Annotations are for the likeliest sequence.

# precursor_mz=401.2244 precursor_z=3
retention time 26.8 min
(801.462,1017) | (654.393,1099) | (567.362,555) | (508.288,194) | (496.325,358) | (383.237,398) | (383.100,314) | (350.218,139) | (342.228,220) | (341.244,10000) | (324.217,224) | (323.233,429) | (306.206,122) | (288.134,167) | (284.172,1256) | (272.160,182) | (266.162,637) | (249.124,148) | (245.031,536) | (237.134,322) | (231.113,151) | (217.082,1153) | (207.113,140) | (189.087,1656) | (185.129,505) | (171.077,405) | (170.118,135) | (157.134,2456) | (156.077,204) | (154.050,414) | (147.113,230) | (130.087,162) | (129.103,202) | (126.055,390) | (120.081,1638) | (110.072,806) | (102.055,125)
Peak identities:
ion	m/z
y(1)	147.113
y(2)	284.172
y(3)	383.237
y(4)	496.325
y(5)	567.362
y(6)	654.393
y(7)	801.462
b(2)	185.129
b(3)	272.160
y(1)-H2O	129.103
y(1)-NH3	130.087
y(2)-H2O	266.162
a(2)	157.134
internal LVH	350.218
Imm-E	102.055
Imm-H	110.072
Imm-F	120.081
Possible sequences:
* ALSEFSALVHK, secure
Calculated mass: 1200.6503 Da | Share of listed intensity explained: 40% | Backbone bonds with an ion: 9 of 10 | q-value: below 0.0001 | Protein: CD109 antigen (Cd109, Q8R422) | Location: 1191-1201 | Order not fixed by the main ion series: A1-L2

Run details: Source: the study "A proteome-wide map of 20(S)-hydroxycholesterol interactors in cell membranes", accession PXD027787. Species: Mus musculus. Sample details: strain: NIH3T3; material: cell lysate; extract: biotinylated 20(S)-hydroxycholesterol probe pulldown. Protein cleavage by trypsin. Fragmentation was done with HCD.